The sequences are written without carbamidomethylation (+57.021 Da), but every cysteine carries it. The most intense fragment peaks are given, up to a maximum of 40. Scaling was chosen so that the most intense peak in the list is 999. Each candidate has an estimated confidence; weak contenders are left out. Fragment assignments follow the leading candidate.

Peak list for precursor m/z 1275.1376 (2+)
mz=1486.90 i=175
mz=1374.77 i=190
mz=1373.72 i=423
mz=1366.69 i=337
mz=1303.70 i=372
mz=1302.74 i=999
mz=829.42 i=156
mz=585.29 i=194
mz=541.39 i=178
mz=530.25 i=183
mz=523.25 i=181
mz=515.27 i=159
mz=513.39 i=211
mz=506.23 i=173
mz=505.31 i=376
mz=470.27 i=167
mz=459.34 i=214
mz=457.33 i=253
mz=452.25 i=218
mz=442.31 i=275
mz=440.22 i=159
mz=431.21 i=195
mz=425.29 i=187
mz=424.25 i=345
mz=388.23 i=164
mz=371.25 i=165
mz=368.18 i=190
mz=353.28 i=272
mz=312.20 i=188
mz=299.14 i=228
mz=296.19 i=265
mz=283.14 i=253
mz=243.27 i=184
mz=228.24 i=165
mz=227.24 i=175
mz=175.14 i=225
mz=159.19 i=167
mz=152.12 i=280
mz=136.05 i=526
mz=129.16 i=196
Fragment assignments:
- 175.14: y1 +R
- 505.31: y4 +MAK
- 1366.69: y11
- 243.27: b2 +EL
- 371.25: b4 +AG
- 470.27: b5 +V
- 541.39: b6 +A
- 829.42: b9 +GCA
- 296.19: b3-H2O
- 353.28: b4-H2O
- 452.25: b5-H2O
- 523.25: b6-H2O
- 442.31: a5
- 513.39: a6
- 136.05: imm(Y)
- 506.23: y4 13C
Best match: ELAGVAGCAVAIAPPEM[Oxidation]YIDMAKR
Confidence: high, 90%
Runners-up: none in contention
Modifications: oxidation on M17; Chemical formula: C110H181N29O34S3; Theoretical neutral mass: 2548.2488 Da; Backbone bonds with an ion: 8 of 23; Source protein: Triosephosphate isomerase (tpiA, P0A860); Position in protein: 29-52; Neutral mass: 2548.261 Da; Order taken from the database: E1-L2, A3-G4, G7-A9, V10-A13, P14-D20, M21-K23

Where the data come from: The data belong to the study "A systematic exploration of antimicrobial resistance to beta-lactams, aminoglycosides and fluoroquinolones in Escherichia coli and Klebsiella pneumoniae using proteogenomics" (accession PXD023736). In terms of species, the sample is from Escherichia coli. Experimental condition: material: cell pellet; medium: Mueller-Hinton II broth; time: overnight culture. The peptides result from digestion with trypsin. Note that the data were acquired on Orbitrap Fusion Lumos with HCD fragmentation. Fragment m/z values are accurate only to about 0.5.